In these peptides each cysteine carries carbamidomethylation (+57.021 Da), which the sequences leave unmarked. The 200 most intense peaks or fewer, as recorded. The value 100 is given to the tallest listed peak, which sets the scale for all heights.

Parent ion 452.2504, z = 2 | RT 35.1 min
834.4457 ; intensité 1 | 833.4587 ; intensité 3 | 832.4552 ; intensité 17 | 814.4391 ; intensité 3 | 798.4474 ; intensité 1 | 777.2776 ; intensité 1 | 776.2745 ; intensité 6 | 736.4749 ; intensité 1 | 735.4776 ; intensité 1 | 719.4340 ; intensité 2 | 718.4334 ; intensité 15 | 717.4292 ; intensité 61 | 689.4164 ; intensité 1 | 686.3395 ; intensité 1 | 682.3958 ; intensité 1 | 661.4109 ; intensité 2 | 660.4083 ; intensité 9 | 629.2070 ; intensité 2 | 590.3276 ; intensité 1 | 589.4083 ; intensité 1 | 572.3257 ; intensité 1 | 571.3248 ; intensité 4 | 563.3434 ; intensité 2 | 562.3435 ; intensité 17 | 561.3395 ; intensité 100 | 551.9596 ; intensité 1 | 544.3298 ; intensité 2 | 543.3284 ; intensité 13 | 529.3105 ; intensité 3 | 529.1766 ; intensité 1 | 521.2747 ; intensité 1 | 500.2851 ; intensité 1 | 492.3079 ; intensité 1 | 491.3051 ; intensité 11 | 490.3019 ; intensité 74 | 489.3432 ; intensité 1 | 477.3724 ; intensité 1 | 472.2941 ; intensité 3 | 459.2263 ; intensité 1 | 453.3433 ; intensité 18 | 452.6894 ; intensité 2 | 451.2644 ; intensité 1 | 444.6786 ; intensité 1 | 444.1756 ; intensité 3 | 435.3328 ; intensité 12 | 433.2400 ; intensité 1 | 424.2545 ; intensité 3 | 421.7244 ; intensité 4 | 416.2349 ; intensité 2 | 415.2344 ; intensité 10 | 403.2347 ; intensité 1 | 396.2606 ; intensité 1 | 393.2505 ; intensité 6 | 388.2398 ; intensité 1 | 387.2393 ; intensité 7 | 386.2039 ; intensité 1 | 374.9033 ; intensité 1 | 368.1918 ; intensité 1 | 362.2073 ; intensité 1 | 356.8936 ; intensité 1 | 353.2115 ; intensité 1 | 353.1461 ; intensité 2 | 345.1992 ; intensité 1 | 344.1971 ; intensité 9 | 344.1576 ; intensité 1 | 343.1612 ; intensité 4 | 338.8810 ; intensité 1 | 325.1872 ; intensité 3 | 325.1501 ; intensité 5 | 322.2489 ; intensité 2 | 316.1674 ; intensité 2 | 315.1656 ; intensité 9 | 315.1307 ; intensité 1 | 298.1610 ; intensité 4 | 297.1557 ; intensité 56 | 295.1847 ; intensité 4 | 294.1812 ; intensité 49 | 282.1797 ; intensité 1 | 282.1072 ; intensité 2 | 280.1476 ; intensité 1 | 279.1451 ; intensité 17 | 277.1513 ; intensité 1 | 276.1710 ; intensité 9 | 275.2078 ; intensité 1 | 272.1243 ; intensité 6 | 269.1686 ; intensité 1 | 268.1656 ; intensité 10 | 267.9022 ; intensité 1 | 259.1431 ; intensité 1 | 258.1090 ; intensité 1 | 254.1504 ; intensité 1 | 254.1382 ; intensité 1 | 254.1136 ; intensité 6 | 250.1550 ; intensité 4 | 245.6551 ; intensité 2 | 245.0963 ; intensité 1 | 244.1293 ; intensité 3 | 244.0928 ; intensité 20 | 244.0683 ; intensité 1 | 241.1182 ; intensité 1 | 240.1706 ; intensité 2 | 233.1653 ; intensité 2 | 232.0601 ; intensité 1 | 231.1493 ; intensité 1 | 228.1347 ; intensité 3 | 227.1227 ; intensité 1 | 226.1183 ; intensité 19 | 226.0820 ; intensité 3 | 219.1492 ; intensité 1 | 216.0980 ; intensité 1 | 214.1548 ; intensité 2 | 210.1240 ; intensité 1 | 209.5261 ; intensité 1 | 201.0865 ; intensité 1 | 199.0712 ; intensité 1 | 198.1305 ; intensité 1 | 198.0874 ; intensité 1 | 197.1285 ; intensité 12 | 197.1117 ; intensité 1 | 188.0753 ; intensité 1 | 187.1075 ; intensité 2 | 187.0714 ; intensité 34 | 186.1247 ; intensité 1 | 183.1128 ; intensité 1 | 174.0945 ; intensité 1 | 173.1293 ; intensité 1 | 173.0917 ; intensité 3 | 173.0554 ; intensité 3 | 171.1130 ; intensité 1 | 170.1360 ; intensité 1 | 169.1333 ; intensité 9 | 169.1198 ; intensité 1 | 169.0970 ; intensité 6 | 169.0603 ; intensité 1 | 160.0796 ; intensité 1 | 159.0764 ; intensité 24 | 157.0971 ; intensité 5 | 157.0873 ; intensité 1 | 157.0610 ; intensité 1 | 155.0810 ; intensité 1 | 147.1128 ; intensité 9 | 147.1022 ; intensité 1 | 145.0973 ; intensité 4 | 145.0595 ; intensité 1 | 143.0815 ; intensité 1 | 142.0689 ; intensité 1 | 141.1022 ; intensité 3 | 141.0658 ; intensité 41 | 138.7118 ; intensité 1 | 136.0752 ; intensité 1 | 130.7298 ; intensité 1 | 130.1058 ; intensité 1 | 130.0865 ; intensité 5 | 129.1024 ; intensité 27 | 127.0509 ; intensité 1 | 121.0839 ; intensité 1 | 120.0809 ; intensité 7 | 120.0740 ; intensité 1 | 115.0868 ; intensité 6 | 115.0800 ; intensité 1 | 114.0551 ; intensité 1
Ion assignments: 120.0809 imm F, 121.0839 imm F M+1, 129.1024 y1-H2O, 130.0865 y1-NH3, 130.1058 y1-H2O M+1, 141.1022 internal AP-CO, 145.0595 internal DG-CO, 147.1128 y1, 157.0971 internal GV, 159.0764 a2, 160.0796 a2 M+1, 169.0603 b2-H2O, 169.0970 internal AP, 169.1333 internal PV-CO, 170.1360 internal PV-CO M+1, 171.1130 internal VA, 173.0554 internal DG, 187.0714 b2, 188.0753 b2 M+1, 197.1285 internal PV, 198.1305 internal PV M+1, 216.0980 a3, 226.0820 b3-H2O, 228.1347 internal GVA, 244.0928 b3, 245.0963 b3 M+1, 245.6551 y4++, 268.1656 internal VAP, 269.1686 internal VAP M+1, 272.1243 internal DGV, 276.1710 y2-H2O, 277.1513 y2-NH3, 294.1812 y2, 295.1847 y2 M+1, 315.1656 a4, 316.1674 a4 M+1, 325.1501 b4-H2O, 325.1872 internal GVAP, 343.1612 b4, 344.1971 internal PVF, 345.1992 internal PVF M+1, 393.2505 y3, 415.2344 internal APVF, 416.2349 internal APVF M+1, 472.2941 y4-H2O, 490.3019 y4, 491.3051 y4 M+1, 492.3079 y4 M+2, 561.3395 y5, 562.3435 y5 M+1, 563.3434 y5 M+2, 660.4083 y6, 661.4109 y6 M+1, 717.4292 y7, 718.4334 y7 M+1, 719.4340 y7 M+2, 814.4391 y8-H2O, 832.4552 y8, 833.4587 y8 M+1
Peptide: ADGVAPVFK
Confidence in the match: confident, 99%
PTMs: none | Chemical formula: C42H66N10O12 | Monoisotopic mass: 902.4862 Da | Precursor mass error: +0.1 ppm | Bond coverage: 8 of 8 | Source protein: WW domain-binding protein 4 (WBP4, O75554) | Protein positions: 349-357 | Species: Homo sapiens | Order taken from the database: none

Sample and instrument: Species of origin: Homo sapiens. Fragmentation method: HCD.